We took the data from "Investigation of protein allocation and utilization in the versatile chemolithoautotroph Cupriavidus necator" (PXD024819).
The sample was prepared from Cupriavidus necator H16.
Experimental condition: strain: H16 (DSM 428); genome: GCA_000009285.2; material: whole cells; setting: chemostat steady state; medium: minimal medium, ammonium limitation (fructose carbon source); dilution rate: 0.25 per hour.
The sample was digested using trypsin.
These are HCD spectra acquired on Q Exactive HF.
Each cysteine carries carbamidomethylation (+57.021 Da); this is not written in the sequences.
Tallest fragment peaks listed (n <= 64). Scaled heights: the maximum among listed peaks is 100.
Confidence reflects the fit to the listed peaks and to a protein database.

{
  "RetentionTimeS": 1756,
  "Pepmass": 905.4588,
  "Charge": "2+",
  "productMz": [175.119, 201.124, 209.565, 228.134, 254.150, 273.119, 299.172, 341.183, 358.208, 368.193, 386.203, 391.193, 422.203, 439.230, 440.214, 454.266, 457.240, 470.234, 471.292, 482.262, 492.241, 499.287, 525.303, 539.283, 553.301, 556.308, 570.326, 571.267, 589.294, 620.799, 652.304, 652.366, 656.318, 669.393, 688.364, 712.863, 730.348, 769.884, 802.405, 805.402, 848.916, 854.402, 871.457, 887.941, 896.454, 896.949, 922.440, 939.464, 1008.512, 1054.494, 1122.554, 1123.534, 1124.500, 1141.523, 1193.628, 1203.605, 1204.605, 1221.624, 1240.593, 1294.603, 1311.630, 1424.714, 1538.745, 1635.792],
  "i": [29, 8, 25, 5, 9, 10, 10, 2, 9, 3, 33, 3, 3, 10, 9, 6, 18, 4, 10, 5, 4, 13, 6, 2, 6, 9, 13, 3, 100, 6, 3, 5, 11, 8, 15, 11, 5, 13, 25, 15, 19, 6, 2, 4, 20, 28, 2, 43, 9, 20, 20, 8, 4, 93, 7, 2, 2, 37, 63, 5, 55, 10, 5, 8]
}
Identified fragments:
mz,ion
175.119,y1
391.193,y3
492.241,y4
589.294,y5
688.364,y6
802.405,y7
939.464,y8
470.234,y8 2+
1054.494,y9
1141.523,y10
571.267,y10 2+
1240.593,y11
620.799,y11 2+
1311.630,y12
656.318,y12 2+
1424.714,y13
712.863,y13 2+
1538.745,y14
769.884,y14 2+
805.402,y15 2+
848.916,y16 2+
201.124,b2
386.203,b4
499.287,b5
570.326,b6
669.393,b7
871.457,b9
1008.512,b10
1122.554,b11
1221.624,b12
1635.792,b16
273.119,y2-NH3
922.440,y8-NH3
1124.500,y10-NH3
1294.603,y12-NH3
254.150,b3-H2O
368.193,b4-H2O
482.262,b5-NH3
553.301,b6-NH3
652.366,b7-NH3
1203.605,b12-H2O
1204.605,b12-NH3
358.208,a4
471.292,a5
1193.628,a12
896.454,parent-H2O 2+
896.949,parent-NH3 2+
228.134,internal-NL
299.172,internal-ANL
Putative peptide: ISANLAVSDHNVPTTDR
Posterior probability: 0.99
Mods: none
Formula: C75H124N24O28
Theoretical neutral mass: 1808.9017 Da
Error: +0.7 ppm
Intensity explained: 88%
Backbone bonds with an ion: 15 of 16
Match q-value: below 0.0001
Protein: 3-isopropylmalate dehydratase large subunit (leuC3, Q0K8G8)
Position in protein: 54-70
Observed mass: 1808.903 Da